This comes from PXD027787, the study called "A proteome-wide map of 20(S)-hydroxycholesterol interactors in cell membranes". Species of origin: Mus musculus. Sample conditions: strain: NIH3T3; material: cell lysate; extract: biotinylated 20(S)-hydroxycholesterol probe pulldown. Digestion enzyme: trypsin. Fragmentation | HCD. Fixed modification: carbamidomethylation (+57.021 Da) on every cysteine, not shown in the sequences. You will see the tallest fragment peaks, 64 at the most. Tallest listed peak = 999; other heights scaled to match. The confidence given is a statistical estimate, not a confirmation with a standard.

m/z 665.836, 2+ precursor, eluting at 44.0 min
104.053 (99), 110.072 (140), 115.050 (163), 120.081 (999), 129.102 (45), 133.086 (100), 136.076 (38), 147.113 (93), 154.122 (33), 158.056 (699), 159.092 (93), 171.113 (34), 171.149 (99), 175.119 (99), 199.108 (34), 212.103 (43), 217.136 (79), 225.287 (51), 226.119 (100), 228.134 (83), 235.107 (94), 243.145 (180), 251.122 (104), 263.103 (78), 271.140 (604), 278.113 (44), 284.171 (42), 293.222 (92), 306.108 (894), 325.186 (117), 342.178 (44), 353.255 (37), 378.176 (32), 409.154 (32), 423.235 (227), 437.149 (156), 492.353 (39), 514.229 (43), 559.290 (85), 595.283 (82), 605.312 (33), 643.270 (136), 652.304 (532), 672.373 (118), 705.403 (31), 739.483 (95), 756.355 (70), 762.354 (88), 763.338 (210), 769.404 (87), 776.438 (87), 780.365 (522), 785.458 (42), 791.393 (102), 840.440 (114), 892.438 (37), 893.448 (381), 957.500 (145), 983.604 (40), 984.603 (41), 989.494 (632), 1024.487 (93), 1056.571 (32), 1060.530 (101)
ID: [Carbamyl]-NLAPTWEELSK
Confidence in the match: highly likely, 85%
Lower-ranked matches: other - less likely, 15%
PTMs: carbamylation on the N-terminus
Formula: C59H91N15O20
Calculated monoisotopic mass: 1329.6565 Da
Share of listed intensity explained: 29%
Backbone bonds with an ion: 7 of 10
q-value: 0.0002
Ion assignments: 129.102 (y1-H2O), 147.113 (y1), 158.056 (b1), 159.092 (imm W), 243.145 (a2), 271.140 (b2), 342.178 (b3), 514.229 (int PTWE), 605.312 (y5), 643.270 (int PTWEE), 756.355 (int PTWEEL), 791.393 (y6), 892.438 (y7), 989.494 (y8), 1060.530 (y9)